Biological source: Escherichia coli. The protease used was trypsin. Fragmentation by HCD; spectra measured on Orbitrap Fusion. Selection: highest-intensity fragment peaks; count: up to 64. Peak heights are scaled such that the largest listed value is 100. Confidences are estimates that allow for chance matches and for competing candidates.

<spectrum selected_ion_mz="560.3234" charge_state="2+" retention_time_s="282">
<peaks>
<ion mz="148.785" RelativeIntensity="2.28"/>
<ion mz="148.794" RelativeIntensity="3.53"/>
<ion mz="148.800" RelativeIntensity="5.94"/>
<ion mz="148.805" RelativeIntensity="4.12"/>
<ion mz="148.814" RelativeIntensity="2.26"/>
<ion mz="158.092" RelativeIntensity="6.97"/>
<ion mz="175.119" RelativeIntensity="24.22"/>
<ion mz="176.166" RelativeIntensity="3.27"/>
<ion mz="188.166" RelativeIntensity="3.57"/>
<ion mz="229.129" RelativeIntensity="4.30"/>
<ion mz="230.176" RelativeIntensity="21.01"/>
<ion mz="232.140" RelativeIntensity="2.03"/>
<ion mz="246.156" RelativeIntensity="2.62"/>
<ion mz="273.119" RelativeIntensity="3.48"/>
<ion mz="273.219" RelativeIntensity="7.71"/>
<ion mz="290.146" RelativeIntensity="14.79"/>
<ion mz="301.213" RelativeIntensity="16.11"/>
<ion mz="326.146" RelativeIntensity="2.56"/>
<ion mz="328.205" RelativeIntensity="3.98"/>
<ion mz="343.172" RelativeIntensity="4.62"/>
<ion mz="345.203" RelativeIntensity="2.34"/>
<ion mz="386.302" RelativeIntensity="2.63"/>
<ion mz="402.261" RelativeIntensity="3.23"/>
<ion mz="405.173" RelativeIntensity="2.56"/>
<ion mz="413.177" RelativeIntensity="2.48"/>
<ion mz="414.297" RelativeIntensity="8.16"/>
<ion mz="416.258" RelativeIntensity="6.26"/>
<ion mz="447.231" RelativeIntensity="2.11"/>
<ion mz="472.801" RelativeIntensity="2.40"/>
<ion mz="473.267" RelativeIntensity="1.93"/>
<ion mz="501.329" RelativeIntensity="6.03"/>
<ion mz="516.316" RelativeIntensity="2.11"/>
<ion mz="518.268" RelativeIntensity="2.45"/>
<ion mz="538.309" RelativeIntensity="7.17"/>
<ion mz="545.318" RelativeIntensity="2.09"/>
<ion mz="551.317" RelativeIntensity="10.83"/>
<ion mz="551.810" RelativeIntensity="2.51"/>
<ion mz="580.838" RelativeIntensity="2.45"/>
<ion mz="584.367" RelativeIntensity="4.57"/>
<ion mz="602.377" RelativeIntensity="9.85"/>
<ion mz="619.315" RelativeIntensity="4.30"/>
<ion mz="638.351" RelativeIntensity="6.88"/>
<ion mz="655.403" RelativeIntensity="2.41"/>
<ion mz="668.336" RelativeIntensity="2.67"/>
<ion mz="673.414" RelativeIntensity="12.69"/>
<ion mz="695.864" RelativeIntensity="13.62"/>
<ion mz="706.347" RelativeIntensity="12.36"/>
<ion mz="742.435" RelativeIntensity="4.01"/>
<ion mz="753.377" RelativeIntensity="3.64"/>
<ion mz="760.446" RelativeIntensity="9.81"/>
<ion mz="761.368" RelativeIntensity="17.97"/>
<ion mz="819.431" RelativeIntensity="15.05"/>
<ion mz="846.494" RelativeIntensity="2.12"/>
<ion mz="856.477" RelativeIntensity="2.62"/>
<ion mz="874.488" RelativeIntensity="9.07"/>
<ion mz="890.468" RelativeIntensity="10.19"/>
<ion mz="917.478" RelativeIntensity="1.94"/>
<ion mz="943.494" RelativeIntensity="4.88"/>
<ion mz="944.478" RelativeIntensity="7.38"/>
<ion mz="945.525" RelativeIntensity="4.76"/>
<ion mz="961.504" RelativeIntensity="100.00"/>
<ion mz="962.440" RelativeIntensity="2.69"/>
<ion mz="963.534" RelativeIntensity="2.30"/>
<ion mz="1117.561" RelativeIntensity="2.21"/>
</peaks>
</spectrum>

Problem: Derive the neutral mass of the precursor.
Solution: 1118.632 Da [(m/z − 1.00728) × 2].

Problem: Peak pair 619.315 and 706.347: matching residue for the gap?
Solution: That is a gap of 87.032, so it matches serine (S) (residue mass 87.032).

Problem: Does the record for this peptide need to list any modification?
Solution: Yes. On the peptide: a TMT 6/10/11-plex tag on the N-terminus.

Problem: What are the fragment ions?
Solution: 175.119 [y1 +R]; 246.156 [y2 +A]; 447.231 [y4 +SN]; 518.268 [y5 +A]; 619.315 [y6 +T]; 706.347 [y7 +S]; 819.431 [y8 +L]; 414.297 [b2 +(tmt)-AL]; 501.329 [b3 +S]; 602.377 [b4 +T]; 673.414 [b5 +A]; 760.446 [b6 +S]; 874.488 [b7 +N]; 945.525 [b8 +A]; 158.092 [y1-NH3]; 229.129 [y2-NH3]; 343.172 [y3-NH3]; 584.367 [b4-H2O]; 655.403 [b5-H2O]; 742.435 [b6-H2O]; 856.477 [b7-H2O]; 386.302 [a2]; 846.494 [a7]; 551.317 [prec-H2O 2+]; 551.810 [prec-NH3 2+]; 273.119 [internal ASN]

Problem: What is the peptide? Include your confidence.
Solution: (tmt)-ALSTASNAR [confident, 99%]

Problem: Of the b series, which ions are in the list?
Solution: b2, b3, b4, b5, b6, b7 and b8.